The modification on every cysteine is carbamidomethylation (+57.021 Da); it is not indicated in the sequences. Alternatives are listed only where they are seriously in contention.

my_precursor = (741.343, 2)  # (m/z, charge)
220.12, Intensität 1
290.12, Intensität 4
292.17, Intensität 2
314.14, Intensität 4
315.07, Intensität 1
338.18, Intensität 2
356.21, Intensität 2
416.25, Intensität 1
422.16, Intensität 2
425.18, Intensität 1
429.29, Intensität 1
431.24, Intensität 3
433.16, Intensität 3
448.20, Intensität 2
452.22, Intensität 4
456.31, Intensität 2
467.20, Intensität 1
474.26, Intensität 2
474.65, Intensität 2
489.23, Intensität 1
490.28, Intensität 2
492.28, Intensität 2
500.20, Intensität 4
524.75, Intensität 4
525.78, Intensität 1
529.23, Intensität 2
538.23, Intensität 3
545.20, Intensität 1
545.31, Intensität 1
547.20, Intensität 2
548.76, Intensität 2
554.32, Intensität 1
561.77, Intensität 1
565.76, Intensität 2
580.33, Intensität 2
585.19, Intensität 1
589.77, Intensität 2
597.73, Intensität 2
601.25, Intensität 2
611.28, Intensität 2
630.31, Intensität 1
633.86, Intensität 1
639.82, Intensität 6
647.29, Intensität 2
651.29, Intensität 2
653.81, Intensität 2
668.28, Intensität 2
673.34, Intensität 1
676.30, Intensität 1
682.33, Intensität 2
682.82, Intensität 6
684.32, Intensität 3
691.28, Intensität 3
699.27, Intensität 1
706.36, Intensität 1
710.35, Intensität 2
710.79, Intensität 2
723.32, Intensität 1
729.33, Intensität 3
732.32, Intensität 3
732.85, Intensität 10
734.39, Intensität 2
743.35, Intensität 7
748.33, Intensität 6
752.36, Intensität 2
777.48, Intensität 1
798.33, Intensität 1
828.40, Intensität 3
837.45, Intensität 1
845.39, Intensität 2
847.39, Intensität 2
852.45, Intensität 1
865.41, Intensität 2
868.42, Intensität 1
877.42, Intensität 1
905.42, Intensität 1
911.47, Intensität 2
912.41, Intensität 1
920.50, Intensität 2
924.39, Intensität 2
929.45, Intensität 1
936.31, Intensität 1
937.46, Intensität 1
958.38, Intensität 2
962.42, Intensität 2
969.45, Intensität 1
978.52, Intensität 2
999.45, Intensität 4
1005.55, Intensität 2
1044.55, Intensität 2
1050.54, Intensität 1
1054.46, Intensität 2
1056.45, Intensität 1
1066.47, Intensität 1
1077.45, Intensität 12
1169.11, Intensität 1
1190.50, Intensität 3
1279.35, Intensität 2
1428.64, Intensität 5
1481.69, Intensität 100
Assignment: KYIDDVFTEGHGT
ID confidence: 85%
Calculated mass: 1480.6834 Da | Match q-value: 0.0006 | Measured neutral mass: 1480.671 Da | Residues the ladder does not order: K1-Y2, E9-G10, H11-T13
What each peak is: b2 292.17; y3 314.14; y5 500.20; y6 601.25; prec-NH3 2+ 732.85; y7 748.33; y8 847.39; y9 962.42; y10 1077.45; prec 1481.69

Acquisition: The protein sample was treated with trypsin for digestion. Spectrometer: timsTOF Pro.